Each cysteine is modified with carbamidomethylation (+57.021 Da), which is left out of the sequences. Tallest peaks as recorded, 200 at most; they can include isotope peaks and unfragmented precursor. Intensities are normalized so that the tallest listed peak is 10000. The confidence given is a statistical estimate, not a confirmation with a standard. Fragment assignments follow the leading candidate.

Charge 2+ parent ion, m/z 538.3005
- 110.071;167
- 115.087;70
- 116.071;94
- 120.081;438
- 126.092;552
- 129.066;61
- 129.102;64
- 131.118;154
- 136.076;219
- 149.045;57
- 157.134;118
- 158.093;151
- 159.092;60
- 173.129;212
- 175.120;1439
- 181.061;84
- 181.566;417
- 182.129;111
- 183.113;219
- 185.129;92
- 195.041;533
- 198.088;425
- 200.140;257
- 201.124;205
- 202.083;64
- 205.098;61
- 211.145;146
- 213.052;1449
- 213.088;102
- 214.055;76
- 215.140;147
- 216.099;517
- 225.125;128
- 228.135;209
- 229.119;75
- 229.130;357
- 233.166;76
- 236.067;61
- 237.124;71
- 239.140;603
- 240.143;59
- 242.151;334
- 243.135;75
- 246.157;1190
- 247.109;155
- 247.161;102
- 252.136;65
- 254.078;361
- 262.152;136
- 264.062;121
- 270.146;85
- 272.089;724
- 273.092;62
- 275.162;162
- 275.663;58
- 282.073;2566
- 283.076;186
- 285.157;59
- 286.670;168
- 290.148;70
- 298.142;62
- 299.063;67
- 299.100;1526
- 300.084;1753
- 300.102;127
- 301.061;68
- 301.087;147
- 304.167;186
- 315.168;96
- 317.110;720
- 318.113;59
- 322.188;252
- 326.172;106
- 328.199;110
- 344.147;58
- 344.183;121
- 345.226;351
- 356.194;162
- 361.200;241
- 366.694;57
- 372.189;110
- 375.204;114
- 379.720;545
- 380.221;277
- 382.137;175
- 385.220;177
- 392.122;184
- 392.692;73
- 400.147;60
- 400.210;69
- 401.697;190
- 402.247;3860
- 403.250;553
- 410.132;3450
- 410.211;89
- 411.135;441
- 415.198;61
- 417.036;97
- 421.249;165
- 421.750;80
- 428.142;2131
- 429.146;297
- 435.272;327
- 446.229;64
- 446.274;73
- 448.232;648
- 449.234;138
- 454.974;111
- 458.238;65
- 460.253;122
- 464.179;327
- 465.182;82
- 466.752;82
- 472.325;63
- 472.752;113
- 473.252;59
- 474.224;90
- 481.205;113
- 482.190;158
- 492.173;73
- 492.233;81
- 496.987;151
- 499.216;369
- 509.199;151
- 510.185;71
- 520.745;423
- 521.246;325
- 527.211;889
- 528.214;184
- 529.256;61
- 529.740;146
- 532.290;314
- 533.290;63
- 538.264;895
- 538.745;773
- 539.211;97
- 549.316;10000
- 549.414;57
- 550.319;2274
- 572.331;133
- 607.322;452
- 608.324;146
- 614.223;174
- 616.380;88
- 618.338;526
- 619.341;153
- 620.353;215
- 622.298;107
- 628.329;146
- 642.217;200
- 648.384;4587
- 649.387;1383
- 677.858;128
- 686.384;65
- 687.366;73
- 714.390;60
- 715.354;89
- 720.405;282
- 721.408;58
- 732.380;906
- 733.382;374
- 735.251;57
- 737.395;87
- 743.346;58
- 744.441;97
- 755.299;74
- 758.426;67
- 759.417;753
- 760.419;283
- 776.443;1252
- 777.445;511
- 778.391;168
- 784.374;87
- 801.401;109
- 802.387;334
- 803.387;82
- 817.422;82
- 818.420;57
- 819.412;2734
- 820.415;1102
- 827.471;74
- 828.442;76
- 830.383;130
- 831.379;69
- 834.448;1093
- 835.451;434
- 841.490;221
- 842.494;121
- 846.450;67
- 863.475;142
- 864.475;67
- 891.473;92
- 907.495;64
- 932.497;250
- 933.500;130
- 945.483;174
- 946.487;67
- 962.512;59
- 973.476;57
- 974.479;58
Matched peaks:
y1 +R 175.120
y2 +D 290.148
y3 +K[Acetyl] 460.253
y4 +F 607.322
y4 2+ 304.167
y5 +I 720.405
y6 +N 834.448
y7 +Q 962.512
b2 +LQ 242.151
b3 +N 356.194
y1-NH3 158.093
y6-NH3 817.422
y7-NH3 945.483
y7-H2O 2+ 472.752
b2-NH3 225.125
b6-NH3 2+ 385.220
a3 328.199
F immonium 120.081
K(ac)-NH3 immonium 126.092
y7-H2O 2+ 13C 473.252
y4 13C 608.324
y5 13C 721.408
y6-NH3 13C 818.420
y6 13C 835.451
y7-NH3 13C 946.487
Sequences that fit:
1. LQNIFK[Acetyl]DR: very likely, 90%
Modified residues: acetylation on K6; Chemical formula: C48H78N14O14; Calculated monoisotopic mass: 1074.5822 Da; Explained intensity: 9%; Protein: Small ribosomal subunit protein mS45 (MRPS35, P53292); Residues: 125-132; Order not fixed by the main ion series: none

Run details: Sampled organism(s): Saccharomyces cerevisiae. Sample conditions: material: cells; medium: medium lacking leucine and uracil. Cleaved with trypsin. How were the spectra acquired? On Orbitrap Eclipse, using HCD.